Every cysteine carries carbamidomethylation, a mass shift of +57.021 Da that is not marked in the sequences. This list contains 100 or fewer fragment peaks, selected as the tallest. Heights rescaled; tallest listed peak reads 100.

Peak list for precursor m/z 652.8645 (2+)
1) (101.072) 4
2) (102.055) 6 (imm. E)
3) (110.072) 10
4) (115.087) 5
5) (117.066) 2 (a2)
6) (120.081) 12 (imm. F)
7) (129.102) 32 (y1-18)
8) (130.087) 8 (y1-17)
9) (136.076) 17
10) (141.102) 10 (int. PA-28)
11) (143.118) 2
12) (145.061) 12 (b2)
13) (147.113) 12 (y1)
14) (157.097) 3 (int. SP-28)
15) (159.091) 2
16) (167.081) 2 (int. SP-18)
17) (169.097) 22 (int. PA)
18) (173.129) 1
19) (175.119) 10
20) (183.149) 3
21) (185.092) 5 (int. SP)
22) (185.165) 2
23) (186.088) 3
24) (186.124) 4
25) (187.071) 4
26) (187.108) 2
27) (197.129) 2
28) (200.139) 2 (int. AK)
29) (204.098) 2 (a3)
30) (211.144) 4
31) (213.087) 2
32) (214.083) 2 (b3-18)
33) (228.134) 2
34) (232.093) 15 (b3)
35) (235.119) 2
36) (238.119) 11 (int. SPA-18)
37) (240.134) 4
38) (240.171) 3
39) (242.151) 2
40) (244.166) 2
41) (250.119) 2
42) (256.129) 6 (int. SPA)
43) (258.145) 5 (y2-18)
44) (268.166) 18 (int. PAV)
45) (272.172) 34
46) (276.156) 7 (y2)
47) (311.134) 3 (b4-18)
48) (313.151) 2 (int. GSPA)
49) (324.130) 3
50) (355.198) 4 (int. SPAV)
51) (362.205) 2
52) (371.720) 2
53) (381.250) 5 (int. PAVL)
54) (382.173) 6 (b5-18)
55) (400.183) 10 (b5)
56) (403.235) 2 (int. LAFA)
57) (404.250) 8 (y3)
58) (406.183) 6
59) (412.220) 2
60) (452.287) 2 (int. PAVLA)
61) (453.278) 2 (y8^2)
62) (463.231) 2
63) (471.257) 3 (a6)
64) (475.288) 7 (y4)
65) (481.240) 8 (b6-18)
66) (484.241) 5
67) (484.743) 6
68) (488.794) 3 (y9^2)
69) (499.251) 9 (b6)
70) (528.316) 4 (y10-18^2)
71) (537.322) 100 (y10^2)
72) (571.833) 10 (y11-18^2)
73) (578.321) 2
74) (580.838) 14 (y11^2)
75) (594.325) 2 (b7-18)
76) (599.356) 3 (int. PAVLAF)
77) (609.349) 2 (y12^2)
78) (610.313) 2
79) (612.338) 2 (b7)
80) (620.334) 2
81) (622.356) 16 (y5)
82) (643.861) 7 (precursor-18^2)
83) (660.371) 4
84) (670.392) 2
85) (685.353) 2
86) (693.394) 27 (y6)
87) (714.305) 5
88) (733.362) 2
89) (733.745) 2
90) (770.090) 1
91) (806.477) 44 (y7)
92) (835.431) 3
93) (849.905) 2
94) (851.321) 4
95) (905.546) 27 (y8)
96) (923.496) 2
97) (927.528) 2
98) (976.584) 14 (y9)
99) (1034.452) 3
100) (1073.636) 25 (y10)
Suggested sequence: SGSPAVLAFAKEK, 0.99
Mods: none; Molecular formula: C59H97N15O18; Monoisotopic mass: 1303.7136 Da; Bond coverage: 12 of 12; From protein: Nuclear pore membrane glycoprotein 210 (NUP210, Q8TEM1); Species: Homo sapiens; Precursor neutral mass: 1303.714 Da; Order not fixed by the main ion series: none

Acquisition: The biological material was derived from Homo sapiens. Recorded for this sample: strain: K562; material: nuclear fraction; extract: total protein; method: nanoLC-MS/MS Q Exactive Plus, data-dependent. Proteins were cut into peptides with trypsin. Fragmentation technique: HCD.